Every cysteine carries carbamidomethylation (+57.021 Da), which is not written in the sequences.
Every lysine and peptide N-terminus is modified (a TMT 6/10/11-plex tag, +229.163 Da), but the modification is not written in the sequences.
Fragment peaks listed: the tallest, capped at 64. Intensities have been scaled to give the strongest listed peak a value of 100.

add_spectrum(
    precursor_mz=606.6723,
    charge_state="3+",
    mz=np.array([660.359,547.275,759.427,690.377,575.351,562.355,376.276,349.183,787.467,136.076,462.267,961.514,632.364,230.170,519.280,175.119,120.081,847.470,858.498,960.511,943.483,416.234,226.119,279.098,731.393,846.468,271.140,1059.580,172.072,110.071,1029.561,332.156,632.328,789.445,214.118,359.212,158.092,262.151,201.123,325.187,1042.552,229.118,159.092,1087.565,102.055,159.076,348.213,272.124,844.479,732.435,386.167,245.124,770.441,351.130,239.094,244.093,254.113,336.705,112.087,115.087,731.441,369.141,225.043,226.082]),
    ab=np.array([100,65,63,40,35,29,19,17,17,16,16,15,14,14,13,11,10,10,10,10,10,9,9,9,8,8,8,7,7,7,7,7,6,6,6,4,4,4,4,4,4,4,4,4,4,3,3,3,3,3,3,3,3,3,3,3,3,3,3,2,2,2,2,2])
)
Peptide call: EGMLVVNGVDLLSSR, near certain, 99%
Molecular formula: C75[13C]4H137N20[15N]O25S; Monoisotopic mass: 1816.9920 Da; Error: +1.7 ppm; Explained intensity: 72%; Backbone bonds with an ion: 14 of 14; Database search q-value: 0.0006; Protein: Protein-glutamine gamma-glutamyltransferase K (TGM1, P22735); Residues: 107-121
Matched peaks: y1 at 175.119, y2 at 262.151, y3 at 349.183, y4 at 462.267, y5 at 575.351, y6 at 690.377, y7 at 789.445, y8 at 846.468, y9 at 960.511, y10 at 1059.580, b1 at 359.212, b2 at 416.234, b3 at 547.275, b4 at 660.359, b5 at 759.427, b6 at 858.498, b8 at 1029.561, y1-NH3 at 158.092, y2-NH3 at 245.124, y3-NH3 at 332.156, y9-NH3 at 943.483, y10-NH3 at 1042.552, a3 at 519.280, a4 at 632.364, int NG at 172.072, int LS at 201.123, int VN at 214.118, int DL at 229.118, int VNG at 271.140, int GVD at 272.124, int NGVD at 386.167, imm. E at 102.055, imm. R-NH3 at 112.087, cleaved tag at 230.170

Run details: organism=Homo sapiens. The sample: material: esophageal biopsy; multiplexed: Barrett's esophagus, paired adjacent normal and non-Barrett's control biopsies. Protease: trypsin. These spectra were measured on Q Exactive HF-X. The peak lists were processed by MaxQuant, which moves fragments of known charge to their 1+ m/z.